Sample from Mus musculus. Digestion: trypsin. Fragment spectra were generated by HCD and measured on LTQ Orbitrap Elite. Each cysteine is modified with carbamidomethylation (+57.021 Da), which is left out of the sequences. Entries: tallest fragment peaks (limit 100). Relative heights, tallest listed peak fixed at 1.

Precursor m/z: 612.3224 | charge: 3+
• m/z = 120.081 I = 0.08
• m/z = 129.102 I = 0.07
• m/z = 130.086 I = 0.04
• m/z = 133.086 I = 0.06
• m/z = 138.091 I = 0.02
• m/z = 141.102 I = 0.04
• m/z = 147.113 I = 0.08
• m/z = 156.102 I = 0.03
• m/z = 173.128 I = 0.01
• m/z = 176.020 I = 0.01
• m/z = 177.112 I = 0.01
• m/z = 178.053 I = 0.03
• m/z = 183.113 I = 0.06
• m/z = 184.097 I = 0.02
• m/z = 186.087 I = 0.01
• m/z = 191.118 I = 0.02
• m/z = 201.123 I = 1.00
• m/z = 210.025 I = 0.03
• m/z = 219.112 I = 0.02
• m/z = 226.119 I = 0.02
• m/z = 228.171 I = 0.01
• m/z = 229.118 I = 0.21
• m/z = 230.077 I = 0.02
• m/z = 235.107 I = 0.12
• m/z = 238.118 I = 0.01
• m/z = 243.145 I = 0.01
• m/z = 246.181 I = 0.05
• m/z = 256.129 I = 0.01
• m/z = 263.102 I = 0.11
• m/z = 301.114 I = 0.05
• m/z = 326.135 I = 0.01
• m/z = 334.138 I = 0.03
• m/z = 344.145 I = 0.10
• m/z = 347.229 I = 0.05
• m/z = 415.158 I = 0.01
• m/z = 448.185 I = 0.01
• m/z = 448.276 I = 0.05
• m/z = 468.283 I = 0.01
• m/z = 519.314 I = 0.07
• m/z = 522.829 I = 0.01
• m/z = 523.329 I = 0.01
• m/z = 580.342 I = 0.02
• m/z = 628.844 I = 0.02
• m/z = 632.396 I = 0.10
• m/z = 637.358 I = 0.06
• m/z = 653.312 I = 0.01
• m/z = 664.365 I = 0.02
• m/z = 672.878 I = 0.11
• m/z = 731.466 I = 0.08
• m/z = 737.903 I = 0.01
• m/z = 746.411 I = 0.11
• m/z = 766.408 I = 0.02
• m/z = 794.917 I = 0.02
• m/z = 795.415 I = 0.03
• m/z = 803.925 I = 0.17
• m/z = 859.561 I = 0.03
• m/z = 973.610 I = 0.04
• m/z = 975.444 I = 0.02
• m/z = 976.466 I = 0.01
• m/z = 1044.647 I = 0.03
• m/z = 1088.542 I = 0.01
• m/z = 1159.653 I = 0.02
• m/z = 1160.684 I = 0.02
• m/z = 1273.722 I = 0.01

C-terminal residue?
Lysine (K).

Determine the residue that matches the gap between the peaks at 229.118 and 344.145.
Difference 115.027, in line with aspartate (D) (residue mass 115.027).

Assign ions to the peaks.
- immonium F, 120.08
- y1-H2O, 129.10
- y1-NH3, 130.09
- y1, 147.11
- int AN, 186.09
- int FA-CO, 191.12
- a2, 201.12
- int FA, 219.11
- y2-H2O, 228.17
- b2, 229.12
- int ND, 230.08
- int DF-CO, 235.11
- int NK, 243.15
- y2, 246.18
- int DF, 263.10
- int AND, 301.11
- b3-H2O, 326.14
- int DFA, 334.14
- b3, 344.15
- y3, 347.23
- int NDAN, 415.16
- int DFAN, 448.19
- y4, 448.28
- y5, 519.31
- y10^2, 522.83
- y10^2 M+1, 523.33
- y11^2, 580.34
- y12-NH3^2, 628.84
- y6, 632.40
- y12^2, 637.36
- y13-NH3^2, 664.37
- y13^2, 672.88
- y7, 731.47
- y14-NH3^2, 737.90
- y14^2, 746.41
- y15-H2O^2, 794.92
- y15-NH3^2, 795.42
- y15^2, 803.93
- y8, 859.56
- y9, 973.61
- y10, 1044.65
- y12, 1273.72

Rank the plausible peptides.
DLDFANDANKVLATTVK
Probability correct: 99%
Competing matches: n/a

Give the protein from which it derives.
Inositol 1,4,5-trisphosphate-gated calcium channel ITPR2 (Itpr2, Q9Z329), residues 441 to 457.

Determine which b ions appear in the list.
b2 and b3.

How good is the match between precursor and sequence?
The calculated m/z comes out at 612.3230, for an error of -1.0 ppm.

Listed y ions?
y1, y2, y3, y4, y5, y6, y7, y8, y9, y10, y11, y12, y13, y14 and y15.